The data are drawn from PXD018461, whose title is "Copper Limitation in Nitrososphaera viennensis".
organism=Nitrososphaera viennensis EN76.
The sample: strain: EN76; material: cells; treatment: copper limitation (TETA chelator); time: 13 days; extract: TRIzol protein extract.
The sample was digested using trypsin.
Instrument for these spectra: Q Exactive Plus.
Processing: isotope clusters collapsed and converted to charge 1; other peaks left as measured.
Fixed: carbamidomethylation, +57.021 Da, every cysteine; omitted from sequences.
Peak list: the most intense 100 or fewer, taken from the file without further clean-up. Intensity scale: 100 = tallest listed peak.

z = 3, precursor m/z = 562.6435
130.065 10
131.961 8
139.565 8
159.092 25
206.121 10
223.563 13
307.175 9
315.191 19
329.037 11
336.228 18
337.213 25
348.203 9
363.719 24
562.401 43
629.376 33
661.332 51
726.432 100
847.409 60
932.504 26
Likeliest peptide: RFLDEWIPPFLPR - 0.90
Molecular formula: C83H120N20O18; Calculated monoisotopic mass: 1684.9089 Da; Mass error: -0.2 ppm; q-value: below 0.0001; Source protein: Putative GAF sensor protein (NVIE_014800, A0A060HQ98); Protein positions: 167-179
Fragment assignments: 726.432 y6, 847.409 b6, 661.332 b5, 629.376 y5, 159.092 W immonium, 363.719 y6^2, 315.191 y5^2